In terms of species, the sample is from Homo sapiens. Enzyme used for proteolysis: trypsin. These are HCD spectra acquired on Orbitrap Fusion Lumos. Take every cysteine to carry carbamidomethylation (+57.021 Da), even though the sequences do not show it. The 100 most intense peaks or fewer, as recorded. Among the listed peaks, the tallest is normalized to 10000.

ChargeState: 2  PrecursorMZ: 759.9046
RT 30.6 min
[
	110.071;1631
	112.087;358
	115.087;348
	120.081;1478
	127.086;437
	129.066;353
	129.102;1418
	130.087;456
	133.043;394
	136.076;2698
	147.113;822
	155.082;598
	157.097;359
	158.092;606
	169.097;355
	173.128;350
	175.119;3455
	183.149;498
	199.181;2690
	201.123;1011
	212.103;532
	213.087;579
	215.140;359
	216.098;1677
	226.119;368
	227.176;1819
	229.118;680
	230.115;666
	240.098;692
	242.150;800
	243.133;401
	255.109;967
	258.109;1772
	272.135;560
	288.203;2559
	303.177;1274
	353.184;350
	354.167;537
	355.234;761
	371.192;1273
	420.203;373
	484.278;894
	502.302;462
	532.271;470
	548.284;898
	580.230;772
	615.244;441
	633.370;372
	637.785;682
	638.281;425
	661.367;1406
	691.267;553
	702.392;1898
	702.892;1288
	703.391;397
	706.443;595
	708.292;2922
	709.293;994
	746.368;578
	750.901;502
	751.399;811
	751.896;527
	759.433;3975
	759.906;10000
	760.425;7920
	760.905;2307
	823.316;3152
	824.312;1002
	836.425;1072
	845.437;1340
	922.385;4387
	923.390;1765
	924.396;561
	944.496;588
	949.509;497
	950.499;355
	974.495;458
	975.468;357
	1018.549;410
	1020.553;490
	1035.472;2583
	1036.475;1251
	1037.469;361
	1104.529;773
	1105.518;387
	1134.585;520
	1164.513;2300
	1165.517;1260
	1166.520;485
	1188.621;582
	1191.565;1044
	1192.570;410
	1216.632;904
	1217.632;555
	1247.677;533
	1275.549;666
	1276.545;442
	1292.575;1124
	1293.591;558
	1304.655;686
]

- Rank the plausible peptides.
  DRLNALGFSLEQR 99%

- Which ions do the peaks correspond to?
  112.087 Imm-R-NH3
120.081 Imm-F
158.092 y1-NH3
175.119 y1
255.109 b2-NH3
272.135 b2
303.177 y2
702.392 y12²⁺
702.892 y12²⁺ iso1
703.391 y12²⁺ iso2
750.901 parent-H2O²⁺
751.399 parent-NH3²⁺
751.896 parent-NH3²⁺ iso1
759.906 parent²⁺
836.425 y7
949.509 y8
974.495 b9
1020.553 y9
1134.585 y10
1216.632 b11
1217.632 b11 iso1
1247.677 y11
Further peaks fit a co-eluting peptide: SQLSCVVVDDIER (2+), giving b2 216.098, y4 532.271, y6 746.368, y7 845.437, y9 1104.529, y10 1191.565, y11 1304.655